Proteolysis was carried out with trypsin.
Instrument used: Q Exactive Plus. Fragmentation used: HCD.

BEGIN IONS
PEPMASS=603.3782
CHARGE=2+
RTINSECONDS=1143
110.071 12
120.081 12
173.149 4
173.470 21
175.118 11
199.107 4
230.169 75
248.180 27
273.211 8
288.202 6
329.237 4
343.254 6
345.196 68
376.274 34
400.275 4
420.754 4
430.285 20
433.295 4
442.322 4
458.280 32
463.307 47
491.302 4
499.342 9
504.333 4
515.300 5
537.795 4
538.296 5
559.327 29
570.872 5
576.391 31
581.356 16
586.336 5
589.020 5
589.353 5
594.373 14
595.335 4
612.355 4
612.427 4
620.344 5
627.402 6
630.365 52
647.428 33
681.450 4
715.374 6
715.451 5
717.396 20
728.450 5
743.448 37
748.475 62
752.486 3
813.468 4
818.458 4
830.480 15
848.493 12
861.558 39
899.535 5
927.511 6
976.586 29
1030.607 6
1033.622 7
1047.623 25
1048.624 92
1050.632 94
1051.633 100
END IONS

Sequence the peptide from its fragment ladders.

Precursor m/z = 603.3782, charge = 2+, neutral mass = 1204.742 Da.

y series, read from the C-terminus, beginning at water plus a proton (19.018):
y1 376.274: +357.256 = K(+229.16)
y2 463.307: +87.033 = S
y3 576.391: +113.084 = L/I
y4 647.428: +71.037 = A
y5 748.475: +101.047 = T
y6 861.558: +113.083 = L/I
Going from the last y ion to the whole peptide (MH+): 344.19 = D with the terminal +229.16

b ladder, starting at 1.007 for a proton, read from the N-terminus:
b1 345.196: +344.189 = D with the terminal +229.16
b2 458.280: +113.084 = L/I
b3 559.327: +101.047 = T
b4 630.365: +71.038 = A
b5 743.448: +113.083 = L/I
b6 830.480: +87.032 = S
From the final b ion to the full peptide (MH+, water subtracted): 357.26 = K(+229.16)

With a calculated mass of 1204.743 Da, [+229.1629]-DITALSK[+229.1629] is the matched peptide. The ladders do not distinguish L from I.

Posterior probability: 0.99
Peak identities: 230.169 is whole tag, 345.196 is b(1)+, 376.274 is y(1)+, 430.285 is a(2)+, 458.280 is b(2)+, 463.307 is y(2)+, 559.327 is b(3)+, 576.391 is y(3)+, 594.373 is p-H2O++, 612.355 is b(4)-H2O+, 630.365 is b(4)+, 647.428 is y(4)+, 715.451 is a(5)+, 743.448 is b(5)+, 748.475 is y(5)+, 830.480 is b(6)+, 861.558 is y(6)+